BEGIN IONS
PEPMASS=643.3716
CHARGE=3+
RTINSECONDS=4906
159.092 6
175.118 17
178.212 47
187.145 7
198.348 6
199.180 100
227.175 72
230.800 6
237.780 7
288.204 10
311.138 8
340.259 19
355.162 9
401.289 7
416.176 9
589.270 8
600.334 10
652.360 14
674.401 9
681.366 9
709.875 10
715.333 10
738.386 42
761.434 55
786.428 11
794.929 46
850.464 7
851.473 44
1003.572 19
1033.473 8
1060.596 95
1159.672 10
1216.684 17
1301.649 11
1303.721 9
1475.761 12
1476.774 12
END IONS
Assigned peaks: {"y1": 175.118, "a2": 199.180, "b2": 227.175, "y2": 288.204, "b3": 340.259, "y3": 401.289, "y10-17^2": 600.334, "y11^2": 652.360, "y5": 674.401, "y12^2": 709.875, "y13^2": 738.386, "y6": 761.434, "y14^2": 794.929, "y15^2": 851.473, "y7": 1003.572, "y8": 1060.596, "y9": 1159.672, "y10": 1216.684, "y11": 1303.721, "y13": 1475.761, "y13 M+1": 1476.774}
Proposed peptide: LLLIGDSGVGK(+114.04)SC(+57.02)LLLR
Estimated probability: 0.99
Formula: C84H150N24O25S
Monoisotopic mass: 1927.0925 Da
Matched intensity: 79%
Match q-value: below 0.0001
Residues the ladder does not order: C13-L14

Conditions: Species: Homo sapiens. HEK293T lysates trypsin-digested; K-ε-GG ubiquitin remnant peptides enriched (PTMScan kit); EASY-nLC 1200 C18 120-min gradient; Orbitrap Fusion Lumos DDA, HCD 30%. Recorded for this sample: strain: HEK293T; material: cells; genotype: mysterin RING finger mutant (H4014N) overexpression; extract: K-ε-GG ubiquitin remnant peptide enrichment. For digestion, trypsin was used. The instrument was Orbitrap Fusion Lumos, and the fragmentation method was HCD.